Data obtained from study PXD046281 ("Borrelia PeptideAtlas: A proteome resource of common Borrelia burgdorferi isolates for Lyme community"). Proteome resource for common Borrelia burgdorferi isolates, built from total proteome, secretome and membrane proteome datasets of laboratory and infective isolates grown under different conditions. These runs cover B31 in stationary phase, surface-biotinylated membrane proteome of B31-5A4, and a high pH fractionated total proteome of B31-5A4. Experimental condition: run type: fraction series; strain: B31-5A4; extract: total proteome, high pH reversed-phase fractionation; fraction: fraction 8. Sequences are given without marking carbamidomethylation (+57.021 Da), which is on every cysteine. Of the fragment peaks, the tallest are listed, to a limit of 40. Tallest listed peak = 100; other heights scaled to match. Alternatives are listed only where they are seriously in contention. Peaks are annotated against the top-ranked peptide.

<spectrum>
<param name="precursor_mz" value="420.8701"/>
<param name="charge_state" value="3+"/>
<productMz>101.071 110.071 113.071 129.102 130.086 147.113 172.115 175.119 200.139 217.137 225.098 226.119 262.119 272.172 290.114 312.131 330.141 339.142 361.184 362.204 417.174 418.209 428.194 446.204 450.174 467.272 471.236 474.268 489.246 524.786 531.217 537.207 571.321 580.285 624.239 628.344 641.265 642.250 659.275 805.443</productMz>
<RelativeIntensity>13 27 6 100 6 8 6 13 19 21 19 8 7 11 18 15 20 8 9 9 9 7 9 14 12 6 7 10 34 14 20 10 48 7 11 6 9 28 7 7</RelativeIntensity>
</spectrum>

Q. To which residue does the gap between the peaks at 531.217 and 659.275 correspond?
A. The spacing comes out at 128.058. That corresponds to glutamine (Q), residue mass 128.059.

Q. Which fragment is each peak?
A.
  330.141 y3 +HSS
  417.174 y4 +S
  531.217 y5 +N
  659.275 y6 +Q
  200.139 b2 +AK
  489.246 b4 +SW(+15.99)
  312.131 y3-H2O
  641.265 y6-H2O
  642.250 y6-NH3
  471.236 b4-H2O
  339.142 int. NSH
  418.209 int. KSW(+15.99)
  101.071 Q immonium
  110.071 H immonium

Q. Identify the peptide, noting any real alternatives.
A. AKSW(+15.99)IQNSHSS
How sure: almost certain

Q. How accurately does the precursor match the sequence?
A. Referenced to the computed m/z of 420.8704, the error is -0.8 ppm.

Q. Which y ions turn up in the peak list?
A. y3, y4, y5 and y6.